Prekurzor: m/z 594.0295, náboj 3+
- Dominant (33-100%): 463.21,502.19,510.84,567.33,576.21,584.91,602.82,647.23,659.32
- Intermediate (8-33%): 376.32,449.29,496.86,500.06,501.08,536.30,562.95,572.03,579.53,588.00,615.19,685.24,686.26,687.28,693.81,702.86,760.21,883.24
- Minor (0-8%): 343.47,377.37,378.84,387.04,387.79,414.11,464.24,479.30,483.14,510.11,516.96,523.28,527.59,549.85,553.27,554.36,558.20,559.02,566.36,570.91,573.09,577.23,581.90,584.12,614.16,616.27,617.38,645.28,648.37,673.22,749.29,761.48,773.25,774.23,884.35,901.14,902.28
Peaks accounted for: 376.32 [y1], 463.21 [y2], 576.21 [y3], 647.23 [y4], 760.21 [y5], 449.29 [y6^2+], 572.03 [b3], 673.22 [b4], 883.24 [b6], 510.84 [b7^2+], 567.33 [b8^2+], 602.82 [b9^2+], 659.32 [b10^2+], 702.86 [b11^2+], 496.86 [y7-H2O^2+], 693.81 [b11-H2O^2+], 588.00 [p-H2O^3+], 377.37 [y1 isotope], 464.24 [y2 isotope], 577.23 [y3 isotope], 648.37 [y4 isotope], 884.35 [b6 isotope]
Match: (+229.16)-DLNTPLHLAISK(+229.16) (confident, 99%)
Molecular formula: C75[13C]8H140N18[15N]2O22; Monoisotopic mass: 1779.0660 Da; Explained intensity: 64%; Cleavages seen: 8 of 11; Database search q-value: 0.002; Protein match: Serine/threonine-protein phosphatase 6 regulatory ankyrin repeat subunit B (Ankrd44, B2RXR6); Species: Mus musculus

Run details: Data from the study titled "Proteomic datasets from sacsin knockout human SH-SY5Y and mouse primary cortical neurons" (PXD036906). Taxon: Mus musculus. The enzyme used for digestion was trypsin. Method used for fragmentation: CID. Fragment m/z values are accurate only to about 0.5.